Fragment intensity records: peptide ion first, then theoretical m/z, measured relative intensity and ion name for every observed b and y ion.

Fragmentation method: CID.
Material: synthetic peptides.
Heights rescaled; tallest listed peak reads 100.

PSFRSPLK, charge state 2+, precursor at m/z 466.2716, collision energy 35
147.113 14 y1
185.092 7 b2
244.634 3 b4++
260.197 3 y2
336.677 9 b6++
357.250 7 y3
374.229 5 y6++
393.219 19 b7++
417.745 14 y7++
444.282 9 y4
488.262 9 b4
575.294 12 b5
600.383 5 y5
672.346 3 b6
747.451 22 y6
785.430 100 b7
834.483 21 y7

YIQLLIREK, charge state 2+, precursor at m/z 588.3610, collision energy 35
276.155 6 y2
277.155 29 b2
329.716 54 y5++
386.258 4 y6++
405.213 65 b3
432.257 62 y3
450.287 58 y7++
450.787 15 b7++
506.829 31 y8++
515.308 4 b8++
518.297 40 b4
545.341 90 y4
631.381 23 b5
658.425 90 y5
744.465 6 b6
771.509 98 y6
899.567 100 y7
900.567 56 b7
1012.651 4 y8
1029.609 38 b8

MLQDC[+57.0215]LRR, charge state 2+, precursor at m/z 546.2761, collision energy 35
175.119 19 y1
245.132 10 b2
302.671 100 y4++
331.220 2 y2
360.185 7 y5++
373.190 4 b3
424.214 12 y6++
444.304 3 y3
480.756 13 y7++
488.217 29 b4
604.335 41 y4
648.248 2 b5
719.362 7 y5
761.332 1 b6
847.420 3 y6
917.433 36 b7

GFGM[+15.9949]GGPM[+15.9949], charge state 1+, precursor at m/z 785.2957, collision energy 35
262.119 3 b3
263.106 79 y2
320.127 24 y3
377.149 51 y4
409.154 6 b4
466.175 9 b5
523.197 39 b6
524.184 20 y5
581.206 100 y6
620.250 28 b7
728.274 4 y7

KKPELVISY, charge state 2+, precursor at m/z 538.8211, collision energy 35
182.081 20 y1
257.197 6 b2
269.113 70 y2
348.226 2 b6++
382.197 17 y3
404.768 16 b7++
448.284 41 b8++
474.774 2 y8++
481.266 4 y4
483.293 5 b4
594.350 2 y5
596.377 15 b5
695.445 44 b6
808.529 100 b7
820.445 20 y7
895.561 18 b8
948.540 5 y8

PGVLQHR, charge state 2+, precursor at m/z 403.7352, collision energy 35
155.081 33 b2
175.119 31 y1
254.150 43 b3
277.164 2 y4++
312.178 24 y2
316.679 4 b6++
326.698 22 y5++
355.209 35 y6++
367.234 17 b4
440.236 48 y3
495.293 9 b5
553.320 100 y4
632.352 26 b6
652.389 19 y5
709.410 31 y6

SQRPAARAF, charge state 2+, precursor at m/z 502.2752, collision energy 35
166.086 9 y1
216.098 9 b2
237.123 3 y2
268.153 2 y5++
316.679 5 y6++
372.199 32 b3
384.217 48 b7++
393.224 8 y3
394.730 3 y7++
419.736 26 b8++
458.759 9 y8++
464.262 6 y4
535.299 2 y5
540.289 3 b5
611.326 6 b6
632.352 100 y6